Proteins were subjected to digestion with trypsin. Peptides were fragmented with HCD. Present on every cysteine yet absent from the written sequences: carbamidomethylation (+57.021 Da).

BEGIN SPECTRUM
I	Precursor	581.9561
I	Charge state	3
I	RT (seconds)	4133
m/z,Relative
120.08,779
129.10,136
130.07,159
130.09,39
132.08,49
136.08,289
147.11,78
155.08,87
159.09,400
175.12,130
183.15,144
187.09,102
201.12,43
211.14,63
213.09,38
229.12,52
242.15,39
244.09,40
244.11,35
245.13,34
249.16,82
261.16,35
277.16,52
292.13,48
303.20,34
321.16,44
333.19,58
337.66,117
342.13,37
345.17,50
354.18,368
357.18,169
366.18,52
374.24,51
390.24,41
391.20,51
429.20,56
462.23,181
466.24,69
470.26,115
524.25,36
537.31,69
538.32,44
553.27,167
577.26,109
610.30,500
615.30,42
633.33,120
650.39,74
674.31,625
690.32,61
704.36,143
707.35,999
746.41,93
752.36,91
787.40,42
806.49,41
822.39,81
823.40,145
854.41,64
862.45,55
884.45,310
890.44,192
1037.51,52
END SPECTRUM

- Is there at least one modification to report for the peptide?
  No modifications to list.

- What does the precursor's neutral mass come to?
  The value is 1742.846 Da, the product of (m/z − 1.00728) and 3.

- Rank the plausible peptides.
  KFDLEAWFPGSGAYR (confidence 0.99)

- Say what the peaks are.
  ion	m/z
Imm-F	120.08
Imm-Y	136.08
internal PG	155.08
Imm-W	159.09
y1	175.12
internal GAY	292.13
y2-NH3	321.16
y7-H2O 2+	345.17
y7 2+	354.18
b3	391.20
internal DLEA	429.20
y4	466.24
y5	553.27
y6	610.30
b5	633.33
y7-NH3	690.32
b6	704.36
y7	707.35
a7	862.45
b7	890.44
b8	1037.51
Likely interfering peptide: LDQLIYIPLPDEASR (3+), giving b2 229.12, y3 333.19, b3 357.18, y4 462.23, b4 470.26, y5 577.26, y6 674.31, b6 746.41, y8 884.45